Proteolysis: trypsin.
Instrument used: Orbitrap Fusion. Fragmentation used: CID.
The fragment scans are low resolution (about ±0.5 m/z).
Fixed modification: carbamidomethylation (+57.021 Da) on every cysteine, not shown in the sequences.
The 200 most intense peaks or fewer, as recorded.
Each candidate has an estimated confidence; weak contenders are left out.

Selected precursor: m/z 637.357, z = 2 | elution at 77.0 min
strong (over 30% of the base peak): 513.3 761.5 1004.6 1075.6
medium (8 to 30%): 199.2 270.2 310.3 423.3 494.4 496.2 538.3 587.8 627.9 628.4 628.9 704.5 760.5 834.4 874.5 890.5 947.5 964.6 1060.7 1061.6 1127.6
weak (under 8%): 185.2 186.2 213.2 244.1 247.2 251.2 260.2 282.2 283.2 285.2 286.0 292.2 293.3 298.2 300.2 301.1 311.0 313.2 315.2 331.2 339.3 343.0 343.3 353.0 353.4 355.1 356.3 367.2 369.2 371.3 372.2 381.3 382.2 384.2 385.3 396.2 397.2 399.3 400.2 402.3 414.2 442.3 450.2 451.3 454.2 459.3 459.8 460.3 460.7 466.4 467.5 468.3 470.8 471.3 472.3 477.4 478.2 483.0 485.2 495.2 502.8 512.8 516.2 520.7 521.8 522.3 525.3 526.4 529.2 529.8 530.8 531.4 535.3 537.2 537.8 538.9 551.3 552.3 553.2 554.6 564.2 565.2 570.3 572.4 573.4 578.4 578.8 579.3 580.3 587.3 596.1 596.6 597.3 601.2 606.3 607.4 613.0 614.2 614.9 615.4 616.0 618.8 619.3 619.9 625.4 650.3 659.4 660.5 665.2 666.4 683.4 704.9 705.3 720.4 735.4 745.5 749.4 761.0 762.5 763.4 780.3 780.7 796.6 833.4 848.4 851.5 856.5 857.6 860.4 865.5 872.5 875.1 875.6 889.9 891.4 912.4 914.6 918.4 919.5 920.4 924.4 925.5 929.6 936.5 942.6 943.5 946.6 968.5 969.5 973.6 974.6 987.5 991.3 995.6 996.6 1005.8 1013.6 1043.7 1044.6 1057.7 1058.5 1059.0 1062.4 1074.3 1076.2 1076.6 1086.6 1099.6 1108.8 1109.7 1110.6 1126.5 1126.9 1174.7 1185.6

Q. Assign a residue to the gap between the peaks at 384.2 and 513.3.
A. It works out to 129.1, which fits glutamate (E) (residue mass 129.0).

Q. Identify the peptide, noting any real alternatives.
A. VVANEGPLALYK (99%)

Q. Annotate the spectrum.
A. 199.2 b2, 270.2 b3, 310.3 y2, 367.2 b4-NH3, 381.3 y7++, 384.2 b4, 385.3 b4 iso1, 423.3 y3, 485.2 a5, 494.4 y4, 496.2 b5-NH3, 513.3 b5, 538.3 y10++, 553.2 b6-NH3, 570.3 b6, 587.8 y11++, 628.4 p-H2O++, 704.5 y6, 761.5 y7, 763.4 b8-NH3, 834.4 b9-NH3, 851.5 b9, 890.5 y8, 891.4 y8 iso1, 947.5 b10-NH3, 964.6 b10, 1004.6 y9, 1005.8 y9 iso1, 1075.6 y10, 1109.7 b11-H2O, 1110.6 b11-NH3, 1127.6 b11

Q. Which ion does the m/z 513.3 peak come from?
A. The annotation at m/z 513.3 is b5, which stands for the first 5 residues (VVANE), charge 1+.